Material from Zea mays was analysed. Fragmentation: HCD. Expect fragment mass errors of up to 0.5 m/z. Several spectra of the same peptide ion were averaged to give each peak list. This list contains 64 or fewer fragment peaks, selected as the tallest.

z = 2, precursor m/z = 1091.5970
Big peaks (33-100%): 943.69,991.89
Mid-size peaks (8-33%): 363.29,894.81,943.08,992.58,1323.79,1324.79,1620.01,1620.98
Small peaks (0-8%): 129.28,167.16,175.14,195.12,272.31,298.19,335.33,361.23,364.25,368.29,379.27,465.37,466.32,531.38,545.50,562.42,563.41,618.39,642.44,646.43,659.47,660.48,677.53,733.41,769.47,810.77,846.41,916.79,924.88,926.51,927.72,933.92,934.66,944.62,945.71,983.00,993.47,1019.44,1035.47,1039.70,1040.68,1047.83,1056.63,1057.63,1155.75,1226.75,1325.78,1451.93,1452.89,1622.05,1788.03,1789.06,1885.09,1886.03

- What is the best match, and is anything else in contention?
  {"LSPPPAPAQPAVLPLSGLDADR": "confident"}

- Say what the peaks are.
  y1: 175.14
b3: 298.19
y3: 361.23
b6: 563.41
b7-H2O: 642.44
y6: 646.43
y7: 733.41
y16²⁺: 810.77
y8: 846.41
y18²⁺: 894.81
y9-NH3: 926.51
y19²⁺: 943.08
y9: 943.69
y9 iso1: 944.62
y20²⁺: 991.89
y10-NH3: 1039.70
y10-NH3 iso1: 1040.68
y10: 1056.63
y10 iso1: 1057.63
y12: 1226.75
y13: 1323.79
y13 iso1: 1324.79
y16: 1620.01
y16 iso1: 1620.98
y18: 1788.03
y18 iso1: 1789.06
y19: 1885.09
y19 iso1: 1886.03

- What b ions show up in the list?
  b3 and b6.

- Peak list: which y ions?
  y1, y3, y6, y7, y8, y9, y10, y12, y13, y16, y18, y19 and y20.

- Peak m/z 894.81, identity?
  The peak at m/z 894.81 is assigned to y18²⁺, which represents the last 18 residues (PAPAQPAVLPLSGLDADR), charge 2+.